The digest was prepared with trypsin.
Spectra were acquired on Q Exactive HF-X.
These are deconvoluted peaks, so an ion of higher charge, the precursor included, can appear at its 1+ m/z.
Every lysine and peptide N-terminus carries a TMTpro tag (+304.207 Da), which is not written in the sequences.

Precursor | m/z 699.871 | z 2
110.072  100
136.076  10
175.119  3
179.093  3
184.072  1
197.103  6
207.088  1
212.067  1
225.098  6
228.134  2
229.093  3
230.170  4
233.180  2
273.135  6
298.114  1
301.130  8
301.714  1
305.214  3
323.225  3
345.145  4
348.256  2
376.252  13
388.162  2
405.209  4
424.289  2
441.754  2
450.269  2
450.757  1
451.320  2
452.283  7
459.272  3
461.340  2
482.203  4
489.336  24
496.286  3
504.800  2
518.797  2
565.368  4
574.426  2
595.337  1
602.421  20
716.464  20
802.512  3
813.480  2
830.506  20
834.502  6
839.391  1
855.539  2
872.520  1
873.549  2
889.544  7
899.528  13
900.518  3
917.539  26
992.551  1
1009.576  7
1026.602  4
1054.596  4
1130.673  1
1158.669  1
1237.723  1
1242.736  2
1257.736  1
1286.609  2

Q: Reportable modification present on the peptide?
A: No, none to report.

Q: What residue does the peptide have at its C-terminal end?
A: Tyrosine, symbol Y.

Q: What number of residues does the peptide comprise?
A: 9 residues in total.

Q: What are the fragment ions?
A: 345.145 = y2 +YY; 482.203 = y3 +H; 376.252 = b1 +A; 489.336 = b2 +L; 602.421 = b3 +L; 716.464 = b4 +N; 830.506 = b5 +N; 917.539 = b6 +S; 1054.596 = b7 +H; 813.480 = b5-NH3; 899.528 = b6-H2O; 900.518 = b6-NH3; 518.797 = b7-H2O 2+; 348.256 = a1; 461.340 = a2; 574.426 = a3; 802.512 = a5; 889.544 = a6; 1026.602 = a7; 197.103 = internal-SH-CO; 207.088 = internal-SH-H2O; 225.098 = internal-SH; 228.134 = internal-LN; 229.093 = internal-NN; 273.135 = internal-HY-CO; 301.130 = internal-HY; 388.162 = internal-SHY; 110.072 = imm(H); 136.076 = imm(Y); 305.214 = whole tag

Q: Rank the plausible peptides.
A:
1. ALLNNSHYY (confidence 99%)

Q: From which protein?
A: Dihydrolipoyl dehydrogenase, mitochondrial (DLD, P09622), residues 90 to 98.

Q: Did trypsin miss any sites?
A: None were missed.